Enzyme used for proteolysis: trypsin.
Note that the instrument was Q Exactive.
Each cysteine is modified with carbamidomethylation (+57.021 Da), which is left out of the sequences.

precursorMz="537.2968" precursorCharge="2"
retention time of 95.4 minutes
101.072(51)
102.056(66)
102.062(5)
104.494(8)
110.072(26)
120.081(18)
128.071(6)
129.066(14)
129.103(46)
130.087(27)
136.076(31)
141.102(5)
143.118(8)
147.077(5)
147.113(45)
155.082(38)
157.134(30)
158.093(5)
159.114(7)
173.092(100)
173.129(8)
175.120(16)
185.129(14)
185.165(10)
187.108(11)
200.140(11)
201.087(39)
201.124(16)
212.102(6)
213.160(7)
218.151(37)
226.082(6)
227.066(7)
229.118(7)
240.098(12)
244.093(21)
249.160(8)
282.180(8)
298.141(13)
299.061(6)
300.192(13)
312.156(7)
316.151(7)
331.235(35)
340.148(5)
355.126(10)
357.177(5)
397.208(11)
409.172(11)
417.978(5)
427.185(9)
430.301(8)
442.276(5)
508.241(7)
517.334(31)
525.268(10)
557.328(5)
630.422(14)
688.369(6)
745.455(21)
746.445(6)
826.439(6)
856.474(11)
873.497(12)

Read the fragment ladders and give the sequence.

Given a precursor m/z of 537.2968 and a charge of 2+, the neutral mass equals 1072.579 Da.

The y ladder begins at 19.018 (water plus a proton) and is read from the C-terminus:
y1 147.113: +128.095 = K
y2 218.151: +71.038 = A
y3 331.235: +113.084 = L/I
y4 430.301: +99.066 = V
y5 517.334: +87.033 = S
y6 630.422: +113.088 = L/I
y8 873.497: +243.075 = maybe D + Q, or E + N; order not shown
Spacing between the final y ion and MH+: 200.09 = maybe A + E; order not shown

These singly charged ions give only part of the sequence: <200.09><243.075>LSVLAK. I and L are not distinguished.

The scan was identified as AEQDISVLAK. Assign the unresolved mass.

200.09: AE, 200.080 by calculation
243.075: QD, 243.086 by calculation
Calculated mass 1072.576 Da; observed 1072.579 Da.

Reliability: 99%
Peak annotations: y1 (147.11), y2 (218.15), y3 (331.24), y4 (430.30), y5 (517.33), y6 (630.42), y8 (873.50), b2 (201.09), y1-H2O (129.10), y1-NH3 (130.09), y2-H2O (200.14), y2-NH3 (201.12), y8-NH3 (856.47), a2 (173.09), internal ISV-H2O (282.18), internal DIS-H2O (298.14), internal ISV (300.19), internal DIS (316.15), internal QDI (357.18), immonium Q (101.07), immonium E (102.06)